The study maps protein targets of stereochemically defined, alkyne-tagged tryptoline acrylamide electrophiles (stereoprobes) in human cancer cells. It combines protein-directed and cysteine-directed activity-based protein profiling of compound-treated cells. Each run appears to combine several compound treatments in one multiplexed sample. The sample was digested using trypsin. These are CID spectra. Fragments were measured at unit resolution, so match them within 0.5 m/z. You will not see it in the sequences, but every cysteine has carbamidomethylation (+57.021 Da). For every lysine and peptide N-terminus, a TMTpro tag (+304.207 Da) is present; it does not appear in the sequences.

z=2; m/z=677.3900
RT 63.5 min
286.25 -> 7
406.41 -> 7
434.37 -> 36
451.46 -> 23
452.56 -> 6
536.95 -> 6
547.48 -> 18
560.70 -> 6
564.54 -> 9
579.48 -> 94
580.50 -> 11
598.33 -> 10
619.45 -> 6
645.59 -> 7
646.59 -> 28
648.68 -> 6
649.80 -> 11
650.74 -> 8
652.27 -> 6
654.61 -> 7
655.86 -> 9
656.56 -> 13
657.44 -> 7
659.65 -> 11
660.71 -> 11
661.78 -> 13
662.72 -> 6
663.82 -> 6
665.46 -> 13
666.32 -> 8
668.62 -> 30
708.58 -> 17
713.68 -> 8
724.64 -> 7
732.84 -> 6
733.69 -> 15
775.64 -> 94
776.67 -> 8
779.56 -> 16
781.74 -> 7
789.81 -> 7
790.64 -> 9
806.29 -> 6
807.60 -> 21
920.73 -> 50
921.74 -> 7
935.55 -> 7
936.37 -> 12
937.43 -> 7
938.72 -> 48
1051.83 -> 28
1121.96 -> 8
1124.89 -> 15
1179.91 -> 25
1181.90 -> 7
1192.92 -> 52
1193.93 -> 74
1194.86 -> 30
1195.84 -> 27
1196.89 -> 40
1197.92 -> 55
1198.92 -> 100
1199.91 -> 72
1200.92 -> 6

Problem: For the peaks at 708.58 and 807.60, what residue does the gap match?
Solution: A difference of 99.02 is observed; it matches valine (V), residue mass 99.07.

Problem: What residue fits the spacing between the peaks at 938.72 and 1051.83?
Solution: Here the gap is 113.11, a match for leucine or isoleucine (L/I) with its residue mass of 113.08.

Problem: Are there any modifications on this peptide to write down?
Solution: No.

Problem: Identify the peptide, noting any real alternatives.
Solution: ELVEYLQR
Probability correct: 99%
Lower-ranked matches: none close

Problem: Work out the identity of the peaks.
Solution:
y_2-NH3: 286.25
a_1: 406.41
b_1: 434.37
b_2: 547.48
y_4: 579.48
y_4 M+1: 580.50
b_3: 646.59
p-H2O++: 668.62
y_5: 708.58
b_4: 775.64
b_4 M+1: 776.67
y_6-NH3: 790.64
y_6: 807.60
y_7: 920.73
y_7 M+1: 921.74
b_5: 938.72
b_6: 1051.83
b_7: 1179.91

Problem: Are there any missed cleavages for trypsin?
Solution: Missed sites: 0.

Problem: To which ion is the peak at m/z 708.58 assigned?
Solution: m/z 708.58, ion y_5, the last 5 residues (EYLQR), charge 1+.

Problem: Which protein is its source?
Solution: FAST kinase domain-containing protein 3, mitochondrial (FASTKD3, Q14CZ7), residues 642 to 649.